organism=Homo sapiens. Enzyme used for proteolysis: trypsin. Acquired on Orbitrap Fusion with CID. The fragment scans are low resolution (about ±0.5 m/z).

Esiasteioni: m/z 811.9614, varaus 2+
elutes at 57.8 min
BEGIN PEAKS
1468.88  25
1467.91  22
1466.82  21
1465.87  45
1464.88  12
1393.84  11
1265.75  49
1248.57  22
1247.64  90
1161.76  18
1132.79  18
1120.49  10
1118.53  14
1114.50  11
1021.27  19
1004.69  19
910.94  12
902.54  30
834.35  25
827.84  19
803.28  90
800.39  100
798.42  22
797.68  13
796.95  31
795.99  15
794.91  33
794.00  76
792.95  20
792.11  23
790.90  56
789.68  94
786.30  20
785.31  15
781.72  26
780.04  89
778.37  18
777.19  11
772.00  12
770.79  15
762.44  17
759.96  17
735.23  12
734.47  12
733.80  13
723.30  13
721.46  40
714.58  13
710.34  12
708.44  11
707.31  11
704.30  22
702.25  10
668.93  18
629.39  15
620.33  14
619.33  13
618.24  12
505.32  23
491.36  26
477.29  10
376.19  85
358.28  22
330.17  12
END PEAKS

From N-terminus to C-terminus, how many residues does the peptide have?
9 residues.

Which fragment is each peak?
330.17: a1; 358.28: b1; 376.19: y1; 477.29: a2; 491.36: y2; 505.32: b2; 619.33: b3; 620.33: y3; 721.46: y4; 789.68: b4; 803.28: parent-H2O++; 902.54: b5; 1004.69: y6; 1118.53: y7; 1132.79: b7; 1247.64: b8; 1248.57: b8 13C; 1265.75: y8

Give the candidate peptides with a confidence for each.
1. (tmt)-QFNK(ac)LTEDK(tmt) | 99%

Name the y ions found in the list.
y1, y2, y3, y4, y6, y7 and y8.

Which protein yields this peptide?
Transcription intermediary factor 1-beta (TRIM28, Q13263), residues 771 to 779.

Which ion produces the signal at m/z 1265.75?
The peak at m/z 1265.75 is y8: the last 8 residues (FNKLTEDK), charge 1+.